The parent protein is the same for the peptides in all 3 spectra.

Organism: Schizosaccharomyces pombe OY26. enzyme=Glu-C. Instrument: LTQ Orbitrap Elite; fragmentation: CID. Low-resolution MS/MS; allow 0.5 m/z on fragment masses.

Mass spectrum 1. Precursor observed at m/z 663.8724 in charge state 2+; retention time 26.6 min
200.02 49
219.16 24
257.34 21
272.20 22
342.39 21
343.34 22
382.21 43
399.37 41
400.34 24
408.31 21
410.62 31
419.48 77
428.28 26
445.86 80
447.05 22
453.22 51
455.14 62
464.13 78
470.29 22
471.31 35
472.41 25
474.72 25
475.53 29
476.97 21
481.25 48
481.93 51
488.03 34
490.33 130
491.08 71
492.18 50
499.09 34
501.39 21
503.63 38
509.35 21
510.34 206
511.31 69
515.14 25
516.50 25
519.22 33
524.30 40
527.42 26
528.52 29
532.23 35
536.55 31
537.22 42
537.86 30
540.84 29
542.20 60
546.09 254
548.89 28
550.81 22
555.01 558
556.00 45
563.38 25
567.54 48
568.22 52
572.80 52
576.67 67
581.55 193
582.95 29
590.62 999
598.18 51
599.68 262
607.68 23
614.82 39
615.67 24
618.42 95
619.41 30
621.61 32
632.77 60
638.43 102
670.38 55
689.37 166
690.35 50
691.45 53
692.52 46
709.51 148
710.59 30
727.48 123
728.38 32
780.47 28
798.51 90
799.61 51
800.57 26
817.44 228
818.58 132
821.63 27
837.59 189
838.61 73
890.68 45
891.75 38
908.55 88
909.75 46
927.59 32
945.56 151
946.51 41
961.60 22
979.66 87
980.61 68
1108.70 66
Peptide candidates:
1. [-17.0265]-QAAKKKAKAAEAE, 99%
Annotated peaks:
219.16,y2
490.33,y5
618.42,y6
689.37,y7
817.44,y8
945.56,y9
382.21,b4
510.34,b5
638.43,b6
709.51,b7
837.59,b8
908.55,b9
979.66,b10
1108.70,b11
555.01,b11++
590.62,b12++
927.59,y9-H2O
691.45,b7-H2O
890.68,b9-H2O
961.60,b10-H2O
581.55,b12-H2O++
511.31,b5 iso1
619.41,y6 iso1
690.35,y7 iso1
710.59,b7 iso1
818.58,y8 iso1
838.61,b8 iso1
909.75,b9 iso1
946.51,y9 iso1
980.61,b10 iso1

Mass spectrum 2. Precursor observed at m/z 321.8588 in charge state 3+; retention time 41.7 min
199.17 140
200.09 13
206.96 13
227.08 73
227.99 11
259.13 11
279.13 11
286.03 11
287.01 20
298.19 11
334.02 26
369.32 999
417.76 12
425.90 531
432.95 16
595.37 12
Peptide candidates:
1. LLAAYKRE, 99%
Annotated peaks:
334.02,y5++
425.90,y7++
227.08,b2
199.17,a2 or y4+++
369.32,y6++ or b4

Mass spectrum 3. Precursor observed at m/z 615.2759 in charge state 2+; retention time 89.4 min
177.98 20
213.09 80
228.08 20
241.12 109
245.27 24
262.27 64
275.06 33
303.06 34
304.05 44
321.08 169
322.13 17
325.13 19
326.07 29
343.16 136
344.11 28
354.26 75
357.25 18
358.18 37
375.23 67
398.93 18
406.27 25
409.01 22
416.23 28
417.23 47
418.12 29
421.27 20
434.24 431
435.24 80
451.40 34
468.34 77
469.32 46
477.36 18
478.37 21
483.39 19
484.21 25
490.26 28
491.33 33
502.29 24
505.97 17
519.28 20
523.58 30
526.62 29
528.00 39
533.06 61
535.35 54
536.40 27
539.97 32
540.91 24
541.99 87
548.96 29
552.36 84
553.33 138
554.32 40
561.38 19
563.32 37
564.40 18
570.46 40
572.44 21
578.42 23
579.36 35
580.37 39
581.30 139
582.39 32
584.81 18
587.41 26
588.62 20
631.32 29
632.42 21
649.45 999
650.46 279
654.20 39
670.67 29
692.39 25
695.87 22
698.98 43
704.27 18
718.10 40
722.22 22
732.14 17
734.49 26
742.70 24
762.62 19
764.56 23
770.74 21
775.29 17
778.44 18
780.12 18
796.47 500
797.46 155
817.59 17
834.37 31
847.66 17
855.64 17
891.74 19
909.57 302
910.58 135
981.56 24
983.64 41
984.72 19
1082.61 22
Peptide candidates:
1. C[+57.0215]C[+57.0215]LFPRFTE, 99%
Annotated peaks:
552.36,y4
649.45,y5
796.47,y6
909.57,y7
321.08,b2
434.24,b3
581.30,b4
834.37,b6
981.56,b7
1082.61,b8
541.99,b8++
631.32,y5-H2O
303.06,b2-H2O
416.23,b3-H2O
563.32,b4-H2O
406.27,a3
553.33,a4
435.24,b3 iso1
564.40,b4-H2O iso1
582.39,b4 iso1
650.46,y5 iso1
797.46,y6 iso1
910.58,y7 iso1

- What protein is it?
  Probable asparagine--tRNA ligase, cytoplasmic (nrs1, O94567).

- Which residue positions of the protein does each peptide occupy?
  QAAKKKAKAAEAE (81-93), LLAAYKRE (505-512), CCLFPRFTE (556-564).

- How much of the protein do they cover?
  Of the 568 residues in the protein, the peptides cover 30, or 5%.